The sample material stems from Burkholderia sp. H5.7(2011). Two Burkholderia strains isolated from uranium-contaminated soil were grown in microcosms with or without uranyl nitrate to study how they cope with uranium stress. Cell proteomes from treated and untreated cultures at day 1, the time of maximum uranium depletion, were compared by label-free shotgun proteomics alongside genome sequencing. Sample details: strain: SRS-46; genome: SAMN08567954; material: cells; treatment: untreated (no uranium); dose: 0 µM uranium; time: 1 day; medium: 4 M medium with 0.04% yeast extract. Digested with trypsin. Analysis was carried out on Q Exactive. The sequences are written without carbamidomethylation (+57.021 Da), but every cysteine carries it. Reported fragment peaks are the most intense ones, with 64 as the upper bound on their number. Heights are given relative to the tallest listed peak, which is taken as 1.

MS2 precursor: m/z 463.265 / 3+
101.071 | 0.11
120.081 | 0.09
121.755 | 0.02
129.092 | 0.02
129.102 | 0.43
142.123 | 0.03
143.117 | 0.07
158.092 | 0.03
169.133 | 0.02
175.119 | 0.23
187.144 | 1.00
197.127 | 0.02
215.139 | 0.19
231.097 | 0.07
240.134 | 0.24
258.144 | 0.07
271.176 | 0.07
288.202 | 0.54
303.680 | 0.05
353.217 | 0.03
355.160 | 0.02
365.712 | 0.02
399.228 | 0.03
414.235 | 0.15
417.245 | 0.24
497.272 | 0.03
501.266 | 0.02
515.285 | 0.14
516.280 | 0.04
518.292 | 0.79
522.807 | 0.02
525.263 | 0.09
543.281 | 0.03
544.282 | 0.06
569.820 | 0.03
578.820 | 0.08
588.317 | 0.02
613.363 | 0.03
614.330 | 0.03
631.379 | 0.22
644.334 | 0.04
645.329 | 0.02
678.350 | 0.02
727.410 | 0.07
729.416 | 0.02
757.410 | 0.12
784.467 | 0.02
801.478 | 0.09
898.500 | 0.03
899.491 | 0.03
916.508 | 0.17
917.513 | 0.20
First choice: TIEKN(+0.98)GLLTELR
Match probability: 99%
Calculated monoisotopic mass: 1386.7718 Da | Intensity explained: 71% | Backbone bonds with an ion: 9 of 11 | Neutral mass: 1386.773 Da | Order not fixed by the main ion series: T1-I2, G6-L7
Peak identities: [(158.092, "y1-NH3"), (175.119, "y1"), (187.144, "a2"), (197.127, "b2-H2O"), (215.139, "b2"), (231.097, "internal TE"), (240.134, "internal EK-H2O"), (258.144, "internal EK"), (271.176, "y2-NH3"), (288.202, "y2"), (414.235, "internal KN(+0.98)GL"), (417.245, "y3"), (501.266, "y4-NH3"), (518.292, "y4"), (522.807, "y9(2+)"), (578.820, "y10-NH3(2+)"), (613.363, "y5-H2O"), (631.379, "y5"), (729.416, "a7"), (757.410, "b7"), (801.478, "y7"), (898.500, "y8-H2O"), (899.491, "y8-NH3"), (916.508, "y8")]